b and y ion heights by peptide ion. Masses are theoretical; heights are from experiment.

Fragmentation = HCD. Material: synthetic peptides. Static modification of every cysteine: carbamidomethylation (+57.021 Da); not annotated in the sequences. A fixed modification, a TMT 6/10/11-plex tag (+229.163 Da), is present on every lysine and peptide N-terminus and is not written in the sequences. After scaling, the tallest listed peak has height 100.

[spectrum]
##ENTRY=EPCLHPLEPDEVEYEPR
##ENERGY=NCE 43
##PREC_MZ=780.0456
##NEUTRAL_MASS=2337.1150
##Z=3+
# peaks
[272.172, 100] [y2], [616.296, 83] [b3], [359.213, 81] [b1], [729.380, 65] [b4], [1133.511, 32] [y9], [175.119, 30] [y1], [433.723, 25] [b5^2], [921.431, 20] [y7], [564.278, 17] [y4], [866.439, 14] [b5],
[456.266, 13] [b2], [792.389, 10] [y6], [693.320, 9] [y5], [482.250, 6] [b6^2], [1036.458, 6] [y8], [1472.690, 6] [y12], [603.313, 5] [b8^2], [1262.554, 5] [y10], [401.214, 3] [y3], [1375.638, 3] [y11],
[538.792, 2] [b7^2], [709.353, 1] [b10^2], [773.874, 1] [b11^2]

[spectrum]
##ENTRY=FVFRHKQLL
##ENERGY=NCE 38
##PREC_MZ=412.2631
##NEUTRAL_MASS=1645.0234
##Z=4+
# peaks
[425.269, 100] [b6^3], [467.956, 76] [b7^3], [390.242, 68] [b4^2], [377.239, 52] [b1], [132.102, 30] [y1], [476.307, 28] [b2], [458.771, 25] [b5^2], [306.183, 21] [b5^3], [623.375, 21] [b3], [245.186, 10] [y2],
[585.869, 10] [y7^2], [512.335, 8] [y6^2], [779.477, 4] [b4]

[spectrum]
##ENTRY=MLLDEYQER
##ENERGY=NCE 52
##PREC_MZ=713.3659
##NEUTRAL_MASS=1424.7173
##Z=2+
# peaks
[361.211, 100] [b1], [175.119, 82] [y1], [474.295, 54] [b2], [702.406, 48] [b4], [587.379, 14] [b3], [304.162, 11] [y2], [595.283, 10] [y4], [724.326, 10] [y5], [831.448, 6] [b5], [432.220, 5] [y3]

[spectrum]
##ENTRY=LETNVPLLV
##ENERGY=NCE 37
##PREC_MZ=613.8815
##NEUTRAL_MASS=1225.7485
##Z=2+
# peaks
[687.387, 100] [b4], [786.456, 94] [b5], [996.593, 21] [b7], [231.170, 19] [y2], [472.297, 10] [b2], [573.345, 9] [b3], [441.307, 7] [y4], [883.509, 7] [b6], [343.254, 5] [b1], [118.086, 2] [y1],
[344.254, 2] [y3], [884.509, 2] [y8]

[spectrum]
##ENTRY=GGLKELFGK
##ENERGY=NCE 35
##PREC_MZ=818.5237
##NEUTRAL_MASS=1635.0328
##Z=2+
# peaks
[433.297, 100] [y2], [943.598, 95] [b5], [376.276, 90] [y1], [580.366, 84] [y3], [693.450, 76] [y4], [814.555, 72] [b4], [822.492, 56] [y5], [1056.682, 50] [b6], [675.431, 35] [y8^2], [1203.750, 32] [b7],
[344.213, 31] [b2], [457.297, 31] [b3], [472.302, 29] [b5^2], [602.379, 29] [b7^2], [590.379, 27] [y6^2], [287.192, 24] [b1], [528.845, 20] [b6^2], [646.921, 16] [y7^2], [1179.750, 13] [y6], [1260.772, 13] [b8]

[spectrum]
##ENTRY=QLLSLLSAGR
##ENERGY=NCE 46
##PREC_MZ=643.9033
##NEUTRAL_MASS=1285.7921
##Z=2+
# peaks
[358.229, 100] [b1], [671.429, 78] [b4], [175.119, 63] [y1], [471.313, 60] [b2], [584.397, 47] [b3], [784.513, 24] [b5], [929.578, 18] [y9], [390.210, 17] [y4], [703.410, 17] [y7], [816.494, 16] [y8],
[503.294, 13] [y5], [232.140, 12] [y2], [303.178, 12] [y3], [616.378, 10] [y6], [897.597, 7] [b6], [984.629, 3] [b7]

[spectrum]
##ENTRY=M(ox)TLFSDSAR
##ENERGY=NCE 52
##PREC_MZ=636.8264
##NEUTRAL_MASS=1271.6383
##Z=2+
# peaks
[175.119, 100] [y1], [333.188, 95] [y3], [795.400, 34] [y7], [246.156, 15] [y2], [448.215, 11] [y4], [478.253, 7] [b2], [682.315, 5] [y6], [377.206, 4] [b1], [535.247, 4] [y5], [896.447, 4] [y8],
[591.337, 3] [b3]

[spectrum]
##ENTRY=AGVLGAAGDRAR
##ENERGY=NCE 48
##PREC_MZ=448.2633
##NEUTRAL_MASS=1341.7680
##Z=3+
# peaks
[358.229, 100] [b2], [457.297, 77] [b3], [175.119, 39] [y1], [301.207, 25] [b1], [246.156, 24] [y2], [627.403, 21] [b5], [201.632, 14] [y3^2], [570.381, 13] [b4], [402.257, 8] [y3], [387.204, 4] [y8^2],
[323.175, 3] [y6^2], [443.746, 3] [y9^2], [521.791, 2] [y11^2], [773.401, 2] [y8], [287.656, 1] [y5^2], [358.694, 1] [y7^2], [574.306, 1] [y5], [698.440, 1] [b6], [886.485, 1] [y9]

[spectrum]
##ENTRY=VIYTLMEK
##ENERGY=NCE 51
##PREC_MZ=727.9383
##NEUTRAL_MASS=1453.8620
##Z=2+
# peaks
[329.239, 100] [b1], [442.323, 38] [b2], [376.276, 18] [y1], [605.386, 17] [b3], [706.434, 8] [b4], [505.318, 7] [y2], [636.359, 5] [y3], [749.443, 2] [y4], [819.518, 1] [b5]

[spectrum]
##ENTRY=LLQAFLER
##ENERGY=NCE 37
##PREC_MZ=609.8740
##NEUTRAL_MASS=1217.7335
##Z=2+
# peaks
[175.119, 100] [y1], [655.434, 67] [b4], [802.502, 59] [b5], [343.254, 48] [b1], [876.494, 46] [y7], [584.397, 38] [b3], [456.338, 28] [b2], [1044.629, 25] [b7], [915.586, 22] [b6], [763.410, 20] [y6],
[635.351, 15] [y5], [564.314, 7] [y4], [304.162, 6] [y2], [417.246, 5] [y3], [382.208, 3] [y6^2]